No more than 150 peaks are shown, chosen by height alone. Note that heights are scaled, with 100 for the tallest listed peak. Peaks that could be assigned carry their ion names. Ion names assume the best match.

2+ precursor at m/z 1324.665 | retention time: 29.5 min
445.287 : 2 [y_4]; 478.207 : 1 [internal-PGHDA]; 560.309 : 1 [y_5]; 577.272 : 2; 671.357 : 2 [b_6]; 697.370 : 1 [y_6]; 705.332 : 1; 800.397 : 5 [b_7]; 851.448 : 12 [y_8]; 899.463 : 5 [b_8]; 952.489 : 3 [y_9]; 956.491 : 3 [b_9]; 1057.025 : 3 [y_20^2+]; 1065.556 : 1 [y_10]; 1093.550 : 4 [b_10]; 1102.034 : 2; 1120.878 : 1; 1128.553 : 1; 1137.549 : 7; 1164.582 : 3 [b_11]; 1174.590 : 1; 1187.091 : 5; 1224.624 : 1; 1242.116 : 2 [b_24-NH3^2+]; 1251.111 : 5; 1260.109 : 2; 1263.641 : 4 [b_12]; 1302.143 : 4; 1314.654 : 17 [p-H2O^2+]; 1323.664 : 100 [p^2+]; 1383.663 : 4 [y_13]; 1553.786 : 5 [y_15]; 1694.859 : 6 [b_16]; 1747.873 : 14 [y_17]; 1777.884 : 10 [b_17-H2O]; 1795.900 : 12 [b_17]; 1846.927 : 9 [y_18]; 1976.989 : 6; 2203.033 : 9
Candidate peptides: {"SLVAYHEVGHAVC(cam)GTLTPGHDAVQK isolated at M+2": 0.99}
Bond coverage: 14 of 24; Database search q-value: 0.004

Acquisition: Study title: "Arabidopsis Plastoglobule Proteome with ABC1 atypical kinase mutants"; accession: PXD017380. Sampled organism(s): Arabidopsis thaliana. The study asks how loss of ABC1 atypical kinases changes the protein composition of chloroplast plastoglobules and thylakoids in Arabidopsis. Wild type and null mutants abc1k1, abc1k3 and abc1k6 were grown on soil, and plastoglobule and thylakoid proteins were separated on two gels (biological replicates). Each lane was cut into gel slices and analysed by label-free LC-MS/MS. Conditions of this sample: strain: Col-0; time: 2.5 weeks growth; medium: soil, 16 hour photoperiod. Enzyme: trypsin. Acquired on Q Exactive.